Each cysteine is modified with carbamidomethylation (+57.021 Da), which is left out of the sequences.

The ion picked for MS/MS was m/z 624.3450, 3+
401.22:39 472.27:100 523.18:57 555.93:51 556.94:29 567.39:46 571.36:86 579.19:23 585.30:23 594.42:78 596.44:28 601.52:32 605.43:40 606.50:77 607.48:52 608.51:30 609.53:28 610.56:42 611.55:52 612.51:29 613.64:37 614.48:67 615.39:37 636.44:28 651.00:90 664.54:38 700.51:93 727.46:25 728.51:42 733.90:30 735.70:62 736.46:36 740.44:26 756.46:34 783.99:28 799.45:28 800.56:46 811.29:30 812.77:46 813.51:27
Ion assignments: y3 (401.22), y4 (472.27), y5 (571.36), b11-H2O++ (585.30), b11++ (594.42), b12++ (651.00), b13++ (700.51), y14++ (756.46), y7 (799.45), b15++ (800.56)
Proposed peptides:
* FVLGEKGEVLDIVAEPR: 99%
Elemental formula: C85H139N21O26 | Explained intensity: 34% | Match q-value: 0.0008 | Neutral mass: 1870.013 Da | Stretches of unproven order: F1-L3, G4-L10, P16-R17

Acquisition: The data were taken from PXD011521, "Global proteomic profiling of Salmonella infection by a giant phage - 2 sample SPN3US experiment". Proteolysis was carried out with trypsin. Measured on LTQ Orbitrap Velos. Low-resolution MS/MS; allow 0.5 m/z on fragment masses.